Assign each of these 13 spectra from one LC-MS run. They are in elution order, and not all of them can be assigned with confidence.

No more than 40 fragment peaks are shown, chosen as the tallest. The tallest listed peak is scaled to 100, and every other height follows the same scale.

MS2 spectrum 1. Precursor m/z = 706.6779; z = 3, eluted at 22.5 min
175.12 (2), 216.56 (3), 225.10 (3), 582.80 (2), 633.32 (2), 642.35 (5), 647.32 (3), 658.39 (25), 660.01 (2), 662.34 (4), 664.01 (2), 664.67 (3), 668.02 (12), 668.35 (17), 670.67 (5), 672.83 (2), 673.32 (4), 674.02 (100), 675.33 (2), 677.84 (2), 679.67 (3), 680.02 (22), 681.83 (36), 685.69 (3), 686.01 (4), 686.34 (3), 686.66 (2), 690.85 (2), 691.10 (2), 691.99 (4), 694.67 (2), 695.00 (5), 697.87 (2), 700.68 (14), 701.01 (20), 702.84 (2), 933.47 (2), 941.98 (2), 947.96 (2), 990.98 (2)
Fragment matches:
175.12 → y1 +R
658.39 → y6
990.98 → y18 2+
225.10 → b2 +HS
582.80 → b11 2+
647.32 → b12 2+ +E
933.47 → b9-H2O
681.83 → b13-H3PO4 2+
674.02 → parent-H3PO4 3+
700.68 → parent-H2O 3+
701.01 → parent-NH3 3+
Peptide candidates:
1. HSAVQRQGSGRES(ph)PSLVSR: 80%

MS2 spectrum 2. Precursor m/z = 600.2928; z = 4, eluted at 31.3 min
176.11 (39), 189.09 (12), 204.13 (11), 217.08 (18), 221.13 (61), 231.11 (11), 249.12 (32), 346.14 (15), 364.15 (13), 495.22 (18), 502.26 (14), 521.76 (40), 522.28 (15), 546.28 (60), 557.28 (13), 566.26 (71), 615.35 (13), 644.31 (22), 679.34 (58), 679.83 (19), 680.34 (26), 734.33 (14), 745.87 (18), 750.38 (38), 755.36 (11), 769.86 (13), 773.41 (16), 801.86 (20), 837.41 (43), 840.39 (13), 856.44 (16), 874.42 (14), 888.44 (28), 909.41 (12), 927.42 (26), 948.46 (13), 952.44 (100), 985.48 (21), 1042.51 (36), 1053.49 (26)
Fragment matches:
204.13 → y2 +GK
874.42 → y8
1042.51 → y10 +PA
521.76 → y10 2+
557.28 → y11 2+ +A
644.31 → y13 2+ +SS
679.83 → y14 2+ +A
837.41 → y17 2+ +N(deam)SL
840.39 → b8
927.42 → b9 +S
755.36 → y7-H2O
909.41 → b9-H2O
680.34 → y14 2+ M+1
Peptide candidates:
1. ATPRPDSN(deam)SLASSAPATKDNPDGK: 85%
Modified residues: deamidation on N8
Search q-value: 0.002
Source protein: Treacle protein (Tcof1, O08784)
Protein positions: 1065-1088

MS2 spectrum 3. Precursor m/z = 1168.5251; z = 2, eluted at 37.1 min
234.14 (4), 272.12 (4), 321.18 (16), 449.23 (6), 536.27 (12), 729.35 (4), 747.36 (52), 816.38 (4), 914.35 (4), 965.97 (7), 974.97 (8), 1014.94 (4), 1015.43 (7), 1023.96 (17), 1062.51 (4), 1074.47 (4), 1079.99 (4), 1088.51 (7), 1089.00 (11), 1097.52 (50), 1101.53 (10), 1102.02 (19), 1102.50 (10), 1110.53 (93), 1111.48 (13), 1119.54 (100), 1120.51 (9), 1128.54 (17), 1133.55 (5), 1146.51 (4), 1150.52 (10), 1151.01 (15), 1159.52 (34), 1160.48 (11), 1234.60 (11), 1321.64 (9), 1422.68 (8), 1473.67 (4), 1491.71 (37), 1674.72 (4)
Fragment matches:
234.14 → y2 +SK
321.18 → y3 +S
449.23 → y4 +Q
536.27 → y5 +S
747.36 → y7 +PN
914.35 → y8 +S(ph)
1674.72 → y15
1023.96 → y19 2+
1074.47 → y20 2+ +T
1062.51 → b10
1133.55 → b11 +A
1234.60 → b12 +T
1321.64 → b13 +S
1422.68 → b14 +T
729.35 → y7-H2O
816.38 → y8-H3PO4
974.97 → y19-H3PO4 2+
1014.94 → y19-H2O 2+
1015.43 → y19-NH3 2+
272.12 → b3-H2O
1491.71 → b15-H3PO4
1119.54 → parent-H3PO4 2+
1159.52 → parent-H2O 2+
Peptide candidates:
1. STTPTSSPFRATSTS(ph)PNSQSSK: 99%
Modified residues: phosphorylation on S15
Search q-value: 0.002
Source protein: Protein PRRC2C (Prrc2c, Q3TLH4)
Protein positions: 2632-2653

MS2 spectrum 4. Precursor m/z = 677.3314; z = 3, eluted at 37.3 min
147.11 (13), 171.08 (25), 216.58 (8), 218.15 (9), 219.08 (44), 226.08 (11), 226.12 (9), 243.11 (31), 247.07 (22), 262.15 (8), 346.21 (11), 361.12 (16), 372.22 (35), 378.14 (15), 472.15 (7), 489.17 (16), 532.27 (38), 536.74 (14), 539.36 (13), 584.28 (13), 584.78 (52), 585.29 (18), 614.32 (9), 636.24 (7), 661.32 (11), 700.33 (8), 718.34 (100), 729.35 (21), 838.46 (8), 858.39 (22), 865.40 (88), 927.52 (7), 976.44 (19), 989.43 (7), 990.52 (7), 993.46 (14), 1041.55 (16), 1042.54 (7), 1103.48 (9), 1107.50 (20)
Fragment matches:
147.11 → y1 +K
372.22 → y3 +PQ
614.32 → y5 +NQ
729.35 → y6 +N(deam)
858.39 → y7 +E
989.43 → y8 +M
1103.48 → y9 +N
539.36 → b5
927.52 → b9
1041.55 → b10 +N
838.46 → b8-H2O
700.33 → b13-NH3 2+
Peptide candidates:
1. KSPLIESTANMEN(deam)NQPQK: 80%
2. KSPLIESTANMENN(deam)QPQK: 5%
Source protein: Protein phosphatase 1 regulatory subunit 12A (Ppp1r12a, Q9DBR7)
Protein positions: 298-315

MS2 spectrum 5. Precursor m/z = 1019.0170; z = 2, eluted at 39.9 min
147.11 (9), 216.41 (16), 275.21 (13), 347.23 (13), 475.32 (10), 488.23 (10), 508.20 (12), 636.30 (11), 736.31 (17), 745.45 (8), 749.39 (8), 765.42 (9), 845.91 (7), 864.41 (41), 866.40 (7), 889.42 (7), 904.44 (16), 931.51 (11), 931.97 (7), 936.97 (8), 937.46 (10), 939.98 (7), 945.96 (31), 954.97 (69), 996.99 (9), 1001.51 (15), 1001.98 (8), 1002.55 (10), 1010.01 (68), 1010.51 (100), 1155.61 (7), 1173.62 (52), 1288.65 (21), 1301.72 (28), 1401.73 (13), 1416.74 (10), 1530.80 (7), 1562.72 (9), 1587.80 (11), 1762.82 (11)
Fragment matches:
147.11 → y1 +K
347.23 → y3 +SL
745.45 → y6 +REI
931.51 → y8 +GE
1002.55 → y9 +A
1173.62 → y11 +GN
1288.65 → y12 +N(deam)
1401.73 → y13 +I
1587.80 → y15 +GE
904.44 → y17 2+ +GY
954.97 → y18 2+ +T
636.30 → b6
749.39 → b7 +I
864.41 → b8 +N(deam)
845.91 → b16 2+
889.42 → b17 2+ +S
945.96 → b18 2+ +L
1155.61 → y11-H2O
936.97 → b18-H2O 2+
937.46 → b18-NH3 2+
1010.01 → parent-H2O 2+
1010.51 → parent-NH3 2+
Peptide candidates:
1. KTGYGEIN(deam)GNAGEREISLK: 99%
Modified residues: deamidation on N8
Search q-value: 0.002
Source protein: FMR1-interacting protein NUFIP2 (Nufip2, Q5F2E7)
Protein positions: 92-110

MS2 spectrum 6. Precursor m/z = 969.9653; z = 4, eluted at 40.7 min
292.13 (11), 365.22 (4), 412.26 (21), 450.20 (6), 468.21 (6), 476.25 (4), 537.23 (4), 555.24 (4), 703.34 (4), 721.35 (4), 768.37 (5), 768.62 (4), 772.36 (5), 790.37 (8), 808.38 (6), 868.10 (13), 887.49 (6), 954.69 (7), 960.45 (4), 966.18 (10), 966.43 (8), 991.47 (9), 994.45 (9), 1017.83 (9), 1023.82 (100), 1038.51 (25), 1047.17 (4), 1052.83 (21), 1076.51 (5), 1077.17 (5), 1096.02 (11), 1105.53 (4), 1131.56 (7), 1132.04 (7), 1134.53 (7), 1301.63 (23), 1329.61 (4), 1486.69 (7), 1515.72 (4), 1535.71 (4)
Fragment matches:
412.26 → y4
887.49 → y9
1038.51 → y21 2+
1096.02 → y22 2+ +N(deam)
1131.56 → y23 2+ +A
1301.63 → y27 2+
868.10 → y27 3+
1486.69 → y31 2+
991.47 → y31 3+
1023.82 → y32 3+ +P
1052.83 → y33 3+ +S
1076.51 → y34 3+ +A
1105.53 → y35 3+ +S
1134.53 → y36 3+ +S
476.25 → b4
721.35 → b7 +SSA
808.38 → b8 +S
703.34 → b7-H2O
790.37 → b8-H2O
1329.61 → b28-NH3 2+
292.13 → internal YQ
365.22 → internal VPAP
450.20 → internal AYQS
468.21 → internal PPDSA
Peptide candidates:
1. IAYQSSASPPDSAPGSVAN(deam)GHGGGRSQHTVDTTSSVPAPK: 85%
Modified residues: deamidation on N19
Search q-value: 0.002
Source protein: Ubiquitin-associated protein 2 (Ubap2, Q91VX2)
Protein positions: 627-666

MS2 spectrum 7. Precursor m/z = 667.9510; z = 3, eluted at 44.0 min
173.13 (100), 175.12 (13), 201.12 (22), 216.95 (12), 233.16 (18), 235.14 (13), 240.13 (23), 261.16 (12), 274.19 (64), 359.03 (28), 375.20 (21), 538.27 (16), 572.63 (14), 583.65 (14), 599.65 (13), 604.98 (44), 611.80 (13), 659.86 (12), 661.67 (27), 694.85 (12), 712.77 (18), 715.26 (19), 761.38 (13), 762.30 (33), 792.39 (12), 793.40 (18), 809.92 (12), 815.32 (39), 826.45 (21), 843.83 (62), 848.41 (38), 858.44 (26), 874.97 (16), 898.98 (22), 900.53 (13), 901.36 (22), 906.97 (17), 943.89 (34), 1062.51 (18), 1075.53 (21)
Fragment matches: no assignments
Peptide candidates: no confident match

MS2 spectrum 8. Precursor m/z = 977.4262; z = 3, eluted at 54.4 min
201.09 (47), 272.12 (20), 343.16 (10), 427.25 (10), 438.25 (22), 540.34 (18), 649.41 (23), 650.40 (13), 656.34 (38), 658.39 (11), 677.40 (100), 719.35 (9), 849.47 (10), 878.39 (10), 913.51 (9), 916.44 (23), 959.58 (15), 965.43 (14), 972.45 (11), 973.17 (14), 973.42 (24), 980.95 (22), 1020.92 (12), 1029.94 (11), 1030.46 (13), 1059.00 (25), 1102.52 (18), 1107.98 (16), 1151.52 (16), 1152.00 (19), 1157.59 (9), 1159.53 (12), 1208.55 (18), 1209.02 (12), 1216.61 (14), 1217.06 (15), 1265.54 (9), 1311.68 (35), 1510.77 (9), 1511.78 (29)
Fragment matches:
658.39 → y6
1157.59 → y10
1311.68 → y12 +PG
656.34 → y12 2+
878.39 → y16 2+
965.43 → y18 2+ +SS
1029.94 → y19 2+ +E
1107.98 → y21 2+ +GV
1151.52 → y22 2+ +S
1208.55 → y23 2+ +N
1265.54 → y24 2+ +N
201.09 → b2 +AE
272.12 → b3 +A
719.35 → y14-H3PO4 2+
916.44 → y18-H3PO4 2+
980.95 → y19-H3PO4 2+
1020.92 → y19-H2O 2+
1059.00 → y21-H3PO4 2+
1102.52 → y22-H3PO4 2+
1159.53 → y23-H3PO4 2+
Peptide candidates:
1. AEAENNSGVESSGYGS(ph)PGPTWDRGANLK: 85%
Modified residues: phosphorylation on S16

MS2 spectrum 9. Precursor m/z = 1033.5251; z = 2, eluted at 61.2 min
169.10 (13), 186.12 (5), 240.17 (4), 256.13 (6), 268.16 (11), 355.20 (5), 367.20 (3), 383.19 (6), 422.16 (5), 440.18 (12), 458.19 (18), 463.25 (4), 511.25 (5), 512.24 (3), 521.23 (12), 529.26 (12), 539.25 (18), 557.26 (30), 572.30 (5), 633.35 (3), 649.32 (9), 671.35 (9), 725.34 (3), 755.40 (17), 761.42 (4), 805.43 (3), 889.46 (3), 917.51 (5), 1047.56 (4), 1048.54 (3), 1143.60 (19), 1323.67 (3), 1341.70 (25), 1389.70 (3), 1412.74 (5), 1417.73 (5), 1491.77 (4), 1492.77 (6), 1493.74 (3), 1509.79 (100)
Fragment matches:
463.25 → y4
633.35 → y6 +AV
761.42 → y7 +Q
917.51 → y9 +GV
1143.60 → y11 +PE
572.30 → y11 2+
1341.70 → y13 +PT
671.35 → y13 2+
1412.74 → y14 +A
1509.79 → y15 +P
755.40 → y15 2+
458.19 → b5
557.26 → b6 +V
725.34 → b8 +PA
1491.77 → y15-H2O
1492.77 → y15-NH3
440.18 → b5-H2O
539.25 → b6-H2O
529.26 → a6
169.10 → internal PA
256.13 → internal SPA
268.16 → internal PAV
355.20 → internal SPAV
367.20 → internal PAPT
383.19 → internal PEGV
511.25 → internal PEGVQ
Peptide candidates:
1. N(deam)SSPAVPAPTPEGVQAVNTTK: 85%
Modified residues: deamidation on N1
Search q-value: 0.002
Source protein: Treacle protein (Tcof1, O08784)
Protein positions: 851-871

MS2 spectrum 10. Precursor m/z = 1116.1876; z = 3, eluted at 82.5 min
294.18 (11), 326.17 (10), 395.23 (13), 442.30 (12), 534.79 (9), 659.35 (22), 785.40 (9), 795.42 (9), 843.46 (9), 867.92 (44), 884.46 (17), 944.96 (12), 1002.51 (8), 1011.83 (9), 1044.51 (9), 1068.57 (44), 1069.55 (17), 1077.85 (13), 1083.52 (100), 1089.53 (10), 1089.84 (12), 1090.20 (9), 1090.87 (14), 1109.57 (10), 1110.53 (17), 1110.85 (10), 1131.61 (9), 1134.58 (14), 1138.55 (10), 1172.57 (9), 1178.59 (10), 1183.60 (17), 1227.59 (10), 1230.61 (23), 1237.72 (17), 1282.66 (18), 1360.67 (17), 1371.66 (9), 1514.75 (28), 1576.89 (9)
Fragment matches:
294.18 → y2 +FK
395.23 → y3 +T
795.42 → y7
867.92 → y15 2+
1360.67 → b12
944.96 → y17-H3PO4 2+
1514.75 → b14-H3PO4
1227.59 → b22-H3PO4 2+
1083.52 → parent-H3PO4 3+
Peptide candidates:
1. TDTLFVLPSRDDAT(ph)PVRDEPMDAESITFK: 55%

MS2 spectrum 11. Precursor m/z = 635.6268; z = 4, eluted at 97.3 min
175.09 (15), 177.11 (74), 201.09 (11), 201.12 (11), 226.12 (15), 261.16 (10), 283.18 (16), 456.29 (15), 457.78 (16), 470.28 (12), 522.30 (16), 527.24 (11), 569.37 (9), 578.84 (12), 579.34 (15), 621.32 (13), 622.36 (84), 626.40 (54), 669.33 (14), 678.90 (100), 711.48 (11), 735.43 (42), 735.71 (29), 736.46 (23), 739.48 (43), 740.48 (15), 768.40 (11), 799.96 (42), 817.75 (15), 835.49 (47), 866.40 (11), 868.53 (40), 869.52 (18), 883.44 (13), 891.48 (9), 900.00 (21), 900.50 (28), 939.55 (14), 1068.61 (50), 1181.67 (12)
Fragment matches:
457.78 → y8 2+
522.30 → y9 2+ +E
578.84 → y10 2+ +L
622.36 → y11 2+ +S
678.90 → y12 2+ +L
735.43 → y13 2+ +I
799.96 → y14 2+ +E
835.49 → y15 2+ +A
900.00 → y16 2+ +E
456.29 → b4
569.37 → b5 +L
626.40 → b6 +G
739.48 → b7 +L
868.53 → b8 +E
939.55 → b9 +A
470.28 → b9 2+
1068.61 → b10 +E
1181.67 → b11 +I
891.48 → y16-NH3 2+
711.48 → a7
201.09 → internal EA
201.12 → internal LS
579.34 → y10 2+ M+1
Peptide candidates:
1. RVLSLGLEAEILSLEGAITQRLR selected as M+2: 99%
Modified residues: none
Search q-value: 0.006
Source protein: E3 ubiquitin-protein ligase TRIM56 (Trim56, Q80VI1)
Protein positions: 311-333

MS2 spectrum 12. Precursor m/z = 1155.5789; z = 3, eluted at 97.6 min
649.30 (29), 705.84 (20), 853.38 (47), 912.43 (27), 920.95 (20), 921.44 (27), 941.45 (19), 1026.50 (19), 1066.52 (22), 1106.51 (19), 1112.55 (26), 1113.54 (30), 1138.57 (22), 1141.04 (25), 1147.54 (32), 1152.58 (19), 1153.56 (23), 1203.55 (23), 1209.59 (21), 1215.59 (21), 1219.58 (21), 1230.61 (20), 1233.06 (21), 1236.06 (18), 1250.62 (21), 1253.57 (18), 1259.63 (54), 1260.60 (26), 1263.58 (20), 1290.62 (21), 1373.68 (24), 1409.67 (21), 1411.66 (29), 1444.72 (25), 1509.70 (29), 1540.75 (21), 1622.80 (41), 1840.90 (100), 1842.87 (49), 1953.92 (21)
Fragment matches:
912.43 → y8
1112.55 → y10 +SL
1840.90 → y17
920.95 → y17 2+
853.38 → b8
649.30 → b12 2+
705.84 → b13 2+ +L
921.44 → y17 2+ M+1
1113.54 → y10 M+1
Peptide candidates:
1. KYSGSSGWPTM(ox)VLVLPGNEALFSLETASDYVK selected as M+2: 55%

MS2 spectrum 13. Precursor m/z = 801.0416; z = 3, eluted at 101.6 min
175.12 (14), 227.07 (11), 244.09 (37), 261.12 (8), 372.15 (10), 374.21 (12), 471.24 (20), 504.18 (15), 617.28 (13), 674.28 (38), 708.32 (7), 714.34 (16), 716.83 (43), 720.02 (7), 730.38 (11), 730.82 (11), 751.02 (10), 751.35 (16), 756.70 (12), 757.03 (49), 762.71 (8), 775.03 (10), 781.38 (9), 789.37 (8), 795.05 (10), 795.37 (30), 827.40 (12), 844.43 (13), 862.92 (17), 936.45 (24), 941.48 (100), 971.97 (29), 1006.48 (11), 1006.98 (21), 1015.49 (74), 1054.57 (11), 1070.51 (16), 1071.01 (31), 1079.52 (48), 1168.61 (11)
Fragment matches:
175.12 → y1 +R
941.48 → y8
471.24 → y8 2+
1054.57 → y9 +L
1168.61 → y10 +N
674.28 → b12 2+
730.82 → b13 2+ +L
795.05 → parent-H2O 3+
795.37 → parent-NH3 3+
Peptide candidates:
1. HDITELNSDAVNLISHATQER + a calcium ion in place of two protons (+37.947 Da) (site open): 40%

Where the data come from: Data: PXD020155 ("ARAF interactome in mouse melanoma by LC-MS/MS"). Organism(s): Mus musculus. The proteins underwent trypsin digestion. The fragmentation method was HCD, and the measurements were made on Q Exactive HF-X.